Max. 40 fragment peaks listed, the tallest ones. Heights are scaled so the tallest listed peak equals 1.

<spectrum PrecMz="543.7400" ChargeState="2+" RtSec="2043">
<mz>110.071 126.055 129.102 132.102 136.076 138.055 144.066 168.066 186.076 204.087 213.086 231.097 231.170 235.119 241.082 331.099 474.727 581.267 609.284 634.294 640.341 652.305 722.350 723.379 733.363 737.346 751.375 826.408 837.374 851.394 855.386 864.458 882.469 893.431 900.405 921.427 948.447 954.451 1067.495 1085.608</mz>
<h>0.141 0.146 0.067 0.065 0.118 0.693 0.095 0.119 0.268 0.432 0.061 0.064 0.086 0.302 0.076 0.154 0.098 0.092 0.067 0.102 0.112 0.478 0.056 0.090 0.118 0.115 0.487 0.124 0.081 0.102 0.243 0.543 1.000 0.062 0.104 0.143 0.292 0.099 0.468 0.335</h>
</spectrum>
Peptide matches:
1. GEYQRMGVM(+15.99)	85%
2. GEYQRM(+15.99)GVM	5%
Modifications: oxidation on M9; Molecular formula: C44H71N13O15S2; Calculated mass: 1085.4634 Da; Precursor error: +1.9 ppm; Intensity explained: 9%; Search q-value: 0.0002; Measured neutral mass: 1085.465 Da; Order not shown by the fragments: G1-E2, M6-V8
Explained peaks for the first candidate: y5 = 609.284; y6 = 737.346; y7 = 900.405; b5 = 634.294; b8 = 921.427; a8 = 893.431; Y immonium = 136.076

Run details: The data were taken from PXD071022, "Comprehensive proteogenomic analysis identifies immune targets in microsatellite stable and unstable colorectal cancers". Organism: Homo sapiens. Experimental condition: material: primary tumor tissue (large intestine); clinical group: colorectal adenocarcinoma; extract: HLA class I peptides (W6/32 immunoprecipitation). There was no protease digestion in this experiment. The instrument was Orbitrap Ascend.